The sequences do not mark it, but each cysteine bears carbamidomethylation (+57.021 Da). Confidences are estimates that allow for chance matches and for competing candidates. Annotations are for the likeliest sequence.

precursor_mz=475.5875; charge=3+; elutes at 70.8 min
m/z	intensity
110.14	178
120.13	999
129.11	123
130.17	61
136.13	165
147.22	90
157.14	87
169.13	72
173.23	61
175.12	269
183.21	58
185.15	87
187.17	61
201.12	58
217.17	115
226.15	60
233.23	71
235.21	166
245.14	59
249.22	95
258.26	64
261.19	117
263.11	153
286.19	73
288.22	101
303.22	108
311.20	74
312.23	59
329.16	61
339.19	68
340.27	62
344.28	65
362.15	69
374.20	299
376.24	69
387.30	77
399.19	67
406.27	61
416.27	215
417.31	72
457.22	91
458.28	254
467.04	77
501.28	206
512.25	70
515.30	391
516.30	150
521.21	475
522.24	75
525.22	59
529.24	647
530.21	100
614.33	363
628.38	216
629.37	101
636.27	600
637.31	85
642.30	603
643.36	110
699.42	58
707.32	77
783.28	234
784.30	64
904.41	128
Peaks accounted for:
mz,ion
175.12,y(1) +R
303.22,y(2) +Q
374.20,y(3) +A
521.21,y(4) +F
261.19,y(4)++
636.27,y(5) +D
783.28,y(6) +F
201.12,b(3)++ +RLM
458.28,b(4) +G
529.24,b(5) +A
642.30,b(6) +L
904.41,b(8) +FD
157.14,y(1)-H2O
286.19,y(2)-NH3
512.25,b(5)-NH3
129.11,a(1)
501.28,a(5)
120.13,immonium F
522.24,y(4) M+1
530.21,b(5) M+1
637.31,y(5) M+1
643.36,b(6) M+1
784.30,y(6) M+1
Top hit: RLMGALFDFAQR 0.99
PTMs: none
Molecular formula: C64H101N19O16S
Precursor error: +0.9 ppm
Intensity explained: 57%
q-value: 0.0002
Protein: Putative GCN5-related N-acetyltransferase (SPN3US_0104, G5DEJ7)
Residues: 239-250
Taxon: Salmonella phage
Order not fixed by the main ion series: R1-M3

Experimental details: The biological material was derived from Salmonella phage SPN3US. The sample: material: cells; medium: M9CA medium with glucose. Digest: trypsin. Acquisition was done on Orbitrap Fusion Lumos. MS2 resolution: low (0.5 m/z tolerance).